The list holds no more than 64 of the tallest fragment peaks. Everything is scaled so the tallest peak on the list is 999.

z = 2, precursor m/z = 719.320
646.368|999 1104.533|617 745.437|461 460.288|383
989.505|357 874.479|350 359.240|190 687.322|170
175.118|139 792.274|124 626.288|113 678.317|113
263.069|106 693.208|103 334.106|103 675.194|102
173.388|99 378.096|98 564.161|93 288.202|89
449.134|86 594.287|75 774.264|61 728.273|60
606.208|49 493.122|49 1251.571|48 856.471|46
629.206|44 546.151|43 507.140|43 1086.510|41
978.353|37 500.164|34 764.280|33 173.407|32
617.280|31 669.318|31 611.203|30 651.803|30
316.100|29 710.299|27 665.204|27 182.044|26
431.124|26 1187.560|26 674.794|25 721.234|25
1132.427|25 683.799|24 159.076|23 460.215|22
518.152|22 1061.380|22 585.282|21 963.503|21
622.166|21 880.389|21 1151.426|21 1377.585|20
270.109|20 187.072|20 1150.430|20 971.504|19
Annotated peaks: 175.118 -> y1, 288.202 -> y2, 359.240 -> y3, 460.288 -> y4, 646.368 -> y5, 745.437 -> y6, 874.479 -> y7, 989.505 -> y8, 1104.533 -> y9, 1251.571 -> y10, 626.288 -> y10++, 683.799 -> y11++, 187.072 -> b2, 334.106 -> b3, 449.134 -> b4, 564.161 -> b5, 693.208 -> b6, 792.274 -> b7, 978.353 -> b8, 1150.430 -> b10, 856.471 -> y7-H2O, 594.287 -> y10-CH4SO++, 617.280 -> y10-H2O++, 651.803 -> y11-CH4SO++, 674.794 -> y11-H2O++, 270.109 -> b3-CH4SO, 316.100 -> b3-H2O, 431.124 -> b4-H2O, 500.164 -> b5-CH4SO, 546.151 -> b5-H2O, 629.206 -> b6-CH4SO, 675.194 -> b6-H2O, 728.273 -> b7-CH4SO, 774.264 -> b7-H2O, 1061.380 -> b9-H2O, 1132.427 -> b10-H2O, 159.076 -> a2, 764.280 -> a7, 687.322 -> prec-CH4SO++, 263.069 -> int(DM[+15.9949]), 378.096 -> int(DM[+15.9949]D), 493.122 -> int(DM[+15.9949]DD), 507.140 -> int(M[+15.9949]DDE), 1151.426 -> b10 isotope
Call: ADM[+15.9949]DDEVWTAIR (confident, 99%)
Mods: oxidation on M3
Chemical formula: C60H92N16O23S
Calculated monoisotopic mass: 1436.6242 Da
Explained intensity: 89%
From protein: Transcription termination/antitermination protein NusG (nusG, A0A0D8FWQ0)
Residues: 146-157
Measured neutral mass: 1436.625 Da
Order not fixed by the main ion series: none

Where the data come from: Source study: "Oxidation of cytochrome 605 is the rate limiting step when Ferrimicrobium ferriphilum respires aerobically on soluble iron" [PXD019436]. Source species: Ferrimicrobium acidiphilum DSM 19497. Sample conditions: run type: fraction series; strain: DSM 19497; material: cells; fraction: basic reverse phase fraction 06. Digestion: trypsin. Note that the data were acquired on Orbitrap Fusion with HCD fragmentation.